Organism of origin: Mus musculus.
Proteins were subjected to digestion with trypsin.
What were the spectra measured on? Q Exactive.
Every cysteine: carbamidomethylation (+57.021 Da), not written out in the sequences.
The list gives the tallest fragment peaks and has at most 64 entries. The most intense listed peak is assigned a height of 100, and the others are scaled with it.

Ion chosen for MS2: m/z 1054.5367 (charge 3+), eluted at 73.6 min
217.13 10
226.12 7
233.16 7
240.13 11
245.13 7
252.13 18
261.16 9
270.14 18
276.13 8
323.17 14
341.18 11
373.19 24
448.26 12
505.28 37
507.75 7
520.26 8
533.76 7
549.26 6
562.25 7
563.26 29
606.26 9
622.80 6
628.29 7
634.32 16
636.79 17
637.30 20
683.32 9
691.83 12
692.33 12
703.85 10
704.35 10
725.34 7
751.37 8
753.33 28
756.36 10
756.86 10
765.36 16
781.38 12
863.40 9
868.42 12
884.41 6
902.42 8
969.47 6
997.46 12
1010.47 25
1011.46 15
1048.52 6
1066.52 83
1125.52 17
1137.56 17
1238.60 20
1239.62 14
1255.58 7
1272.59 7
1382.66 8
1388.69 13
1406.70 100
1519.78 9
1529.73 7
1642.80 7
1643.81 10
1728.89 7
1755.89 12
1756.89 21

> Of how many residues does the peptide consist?
It has 30 residues.

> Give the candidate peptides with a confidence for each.
#1 GSLPAGEHNFPFQFLLPATAPTSFEGPFGK (99%)

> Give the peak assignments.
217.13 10 internal FP-CO
226.12 7 internal PAG
233.16 7 internal FL-CO
240.13 11 b_3-H2O
245.13 7 internal FP
252.13 18 internal PAT-H2O
261.16 9 internal FL
270.14 18 internal PAT
276.13 8 internal FQ
323.17 14 none
341.18 11 internal PATA
373.19 24 internal PFQ
448.26 12 y_4
505.28 37 y_5
507.75 7 none
520.26 8 internal FPFQ
533.76 7 y_10(2+)
549.26 6 none
562.25 7 internal PTSFE
563.26 29 none
606.26 9 internal PAGEHN
622.80 6 none
628.29 7 none
634.32 16 y_6
636.79 17 none
637.30 20 none
683.32 9 b_13-NH3(2+)
691.83 12 b_13(2+)
692.33 12 none
703.85 10 y_14(2+)
704.35 10 y_14(2+)+i
725.34 7 none
751.37 8 none
753.33 28 none
756.36 10 b_14-H2O(2+)
756.86 10 b_14-H2O(2+)+i
765.36 16 b_14(2+)
781.38 12 y_7
863.40 9 b_9
868.42 12 y_8
884.41 6 none
902.42 8 none
969.47 6 y_9
997.46 12 none
1010.47 25 b_10
1011.46 15 none
1048.52 6 none
1066.52 83 y_10
1125.52 17 none
1137.56 17 y_11
1238.60 20 y_12
1239.62 14 none
1255.58 7 none
1272.59 7 none
1382.66 8 b_13
1388.69 13 y_14-H2O
1406.70 100 y_14
1519.78 9 y_15
1529.73 7 b_14
1642.80 7 b_15
1643.81 10 b_15+i
1728.89 7 none
1755.89 12 b_16
1756.89 21 b_16+i

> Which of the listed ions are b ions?
b9, b10, b13, b14, b15 and b16.

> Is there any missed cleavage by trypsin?
No.